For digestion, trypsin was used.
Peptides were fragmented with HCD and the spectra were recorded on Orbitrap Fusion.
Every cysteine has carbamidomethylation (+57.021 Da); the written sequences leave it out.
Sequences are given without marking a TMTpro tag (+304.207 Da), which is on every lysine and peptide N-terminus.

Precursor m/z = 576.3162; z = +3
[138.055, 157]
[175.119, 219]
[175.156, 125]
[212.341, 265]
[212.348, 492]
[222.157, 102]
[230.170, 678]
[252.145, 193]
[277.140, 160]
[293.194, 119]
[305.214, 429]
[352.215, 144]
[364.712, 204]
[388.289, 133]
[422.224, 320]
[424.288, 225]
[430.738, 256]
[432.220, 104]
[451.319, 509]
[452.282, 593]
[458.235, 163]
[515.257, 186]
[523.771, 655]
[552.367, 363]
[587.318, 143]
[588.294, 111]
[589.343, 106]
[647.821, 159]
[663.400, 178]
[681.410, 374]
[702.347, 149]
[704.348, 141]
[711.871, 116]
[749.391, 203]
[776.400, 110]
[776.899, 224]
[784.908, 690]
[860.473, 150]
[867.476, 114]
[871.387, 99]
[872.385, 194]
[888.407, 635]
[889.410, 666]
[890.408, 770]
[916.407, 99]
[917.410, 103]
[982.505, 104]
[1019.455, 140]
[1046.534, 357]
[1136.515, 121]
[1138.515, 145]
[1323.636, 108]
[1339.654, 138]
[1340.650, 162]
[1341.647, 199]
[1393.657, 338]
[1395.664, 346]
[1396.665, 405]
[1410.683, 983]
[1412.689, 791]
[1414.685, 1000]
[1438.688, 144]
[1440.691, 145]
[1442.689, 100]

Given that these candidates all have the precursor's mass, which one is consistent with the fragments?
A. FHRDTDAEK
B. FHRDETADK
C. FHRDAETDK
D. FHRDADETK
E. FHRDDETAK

FHRDADETK, choice D.

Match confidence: 99%
Marked peaks: 451.32 -> y1, 552.37 -> y2, 681.41 -> y3, 867.48 -> y5, 982.51 -> y6, 452.28 -> b1, 589.34 -> b2, 860.47 -> b4, 430.74 -> b4^2, 1046.53 -> b6, 523.77 -> b6^2, 588.29 -> b7^2, 663.40 -> y3-H2O, 364.71 -> b3-NH3^2, 422.22 -> b4-NH3^2, 515.26 -> b6-NH3^2, 424.29 -> a1, 305.21 -> cleaved tag